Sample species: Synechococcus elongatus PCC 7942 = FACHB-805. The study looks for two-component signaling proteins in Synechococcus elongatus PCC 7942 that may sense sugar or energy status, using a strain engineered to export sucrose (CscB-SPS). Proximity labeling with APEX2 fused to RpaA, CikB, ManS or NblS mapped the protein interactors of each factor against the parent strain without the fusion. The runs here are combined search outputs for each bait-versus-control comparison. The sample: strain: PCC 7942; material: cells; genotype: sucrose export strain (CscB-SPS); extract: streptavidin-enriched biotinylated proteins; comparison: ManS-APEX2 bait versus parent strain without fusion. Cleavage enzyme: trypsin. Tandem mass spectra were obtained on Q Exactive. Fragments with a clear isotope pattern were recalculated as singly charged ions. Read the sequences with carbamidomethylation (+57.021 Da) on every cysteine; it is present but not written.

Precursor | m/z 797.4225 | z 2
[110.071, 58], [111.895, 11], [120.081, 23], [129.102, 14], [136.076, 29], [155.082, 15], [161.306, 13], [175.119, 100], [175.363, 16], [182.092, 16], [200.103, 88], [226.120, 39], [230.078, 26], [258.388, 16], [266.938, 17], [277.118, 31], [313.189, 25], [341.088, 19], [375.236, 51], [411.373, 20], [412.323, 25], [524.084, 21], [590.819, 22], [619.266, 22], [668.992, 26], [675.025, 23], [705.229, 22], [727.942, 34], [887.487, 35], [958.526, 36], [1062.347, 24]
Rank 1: QAIADHAANLVDTVR
Chance of being right: 0.90
Modifications: none
Theoretical neutral mass: 1592.8271 Da
Share of listed intensity explained: 45%
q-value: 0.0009
Measured neutral mass: 1592.830 Da
Order not fixed by the main ion series: Q1-A2, A4-H6, A8-D12, T13-V14
Ions assigned: 110.071 = immonium H; 175.119 = y1; 182.092 = b2-H2O; 200.103 = b2; 313.189 = b3; 375.236 = y3; 887.487 = y8; 958.526 = y9